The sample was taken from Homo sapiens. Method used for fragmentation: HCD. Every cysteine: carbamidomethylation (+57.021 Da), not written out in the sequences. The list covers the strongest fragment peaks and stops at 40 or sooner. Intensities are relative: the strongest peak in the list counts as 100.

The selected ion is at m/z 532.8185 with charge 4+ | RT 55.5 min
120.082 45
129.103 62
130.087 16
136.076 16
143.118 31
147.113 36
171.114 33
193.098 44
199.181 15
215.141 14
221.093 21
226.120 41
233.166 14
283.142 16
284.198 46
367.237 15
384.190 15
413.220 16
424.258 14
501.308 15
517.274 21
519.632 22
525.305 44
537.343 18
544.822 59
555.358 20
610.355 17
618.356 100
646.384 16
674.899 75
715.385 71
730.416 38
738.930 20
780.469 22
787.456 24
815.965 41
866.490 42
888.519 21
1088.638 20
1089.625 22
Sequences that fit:
1. LGILTGPQLFSLNKEELKK, 0.99
Elemental formula: C98H166N24O28 | Calculated monoisotopic mass: 2127.2303 Da | Mass error: +6.8 ppm | Share of listed intensity explained: 75% | Cleavages seen: 13 of 18 | Protein match: Epidermal growth factor receptor kinase substrate 8-like protein 2 (EPS8L2, Q9H6S3) | Protein positions: 650-668 | Residues the ladder does not order: L1-G2, N13-K14, E15-K18
Peaks accounted for:
120.082 45 F immonium
129.103 62 y_1-H2O
130.087 16 y_1-NH3
136.076 16 unassigned
143.118 31 a_2
147.113 36 y_1
171.114 33 b_2
193.098 44 unassigned
199.181 15 unassigned
215.141 14 int. LT
221.093 21 unassigned
226.120 41 int. PQ
233.166 14 unassigned
283.142 16 int. GPQ
284.198 46 b_3
367.237 15 unassigned
384.190 15 int. TGPQ
413.220 16 unassigned
424.258 14 unassigned
501.308 15 y_8²⁺
517.274 21 unassigned
519.632 22 unassigned
525.305 44 y_13³⁺
537.343 18 b_6-H2O
544.822 59 y_9²⁺
555.358 20 b_6
610.355 17 unassigned
618.356 100 y_10²⁺
646.384 16 y_5
674.899 75 y_11²⁺
715.385 71 unassigned
730.416 38 y_12-NH3²⁺
738.930 20 y_12²⁺
780.469 22 b_8
787.456 24 y_13²⁺
815.965 41 y_14²⁺
866.490 42 y_15²⁺
888.519 21 y_7
1088.638 20 y_9
1089.625 22 unassigned